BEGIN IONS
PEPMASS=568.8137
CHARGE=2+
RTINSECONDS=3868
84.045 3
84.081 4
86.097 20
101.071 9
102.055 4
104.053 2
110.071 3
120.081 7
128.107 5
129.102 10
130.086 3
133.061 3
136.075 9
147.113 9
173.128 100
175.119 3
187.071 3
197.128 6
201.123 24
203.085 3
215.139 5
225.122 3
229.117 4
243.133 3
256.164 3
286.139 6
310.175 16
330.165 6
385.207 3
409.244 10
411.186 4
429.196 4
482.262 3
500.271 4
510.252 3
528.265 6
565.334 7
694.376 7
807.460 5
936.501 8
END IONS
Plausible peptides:
1. TVEIEGVVYK | secure, 99%
PTMs: none
Elemental formula: C52H85N11O17
Calculated mass: 1135.6125 Da
Error: +0.3 ppm
Intensity explained: 82%
Backbone bonds with an ion: 7 of 9
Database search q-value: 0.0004
Precursor neutral mass: 1135.613 Da
Interpreted peaks: 84.045 -> imm E-H2O; 84.081 -> imm K-NH3; 86.097 -> imm L/I; 102.055 -> imm E; 129.102 -> y1-H2O; 130.086 -> y1-NH3; 136.075 -> imm Y; 147.113 -> y1; 173.128 -> a2; 187.071 -> int. EG; 201.123 -> b2; 215.139 -> int. EI-CO; 225.122 -> int. EI-H2O; 229.117 -> int. VE; 243.133 -> int. EI; 256.164 -> int. GVV; 286.139 -> int. EGV; 310.175 -> y2; 330.165 -> b3; 385.207 -> int. EGVV; 409.244 -> y3; 429.196 -> int. EIEG; 565.334 -> y5; 694.376 -> y6; 807.460 -> y7; 936.501 -> y8

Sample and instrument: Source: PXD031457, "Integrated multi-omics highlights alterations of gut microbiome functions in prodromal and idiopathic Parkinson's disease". The sample: organism: human gut metagenome; material: feces. Digestion of the proteins employed trypsin. The mass spectrometer used for acquisition was Q Exactive HF.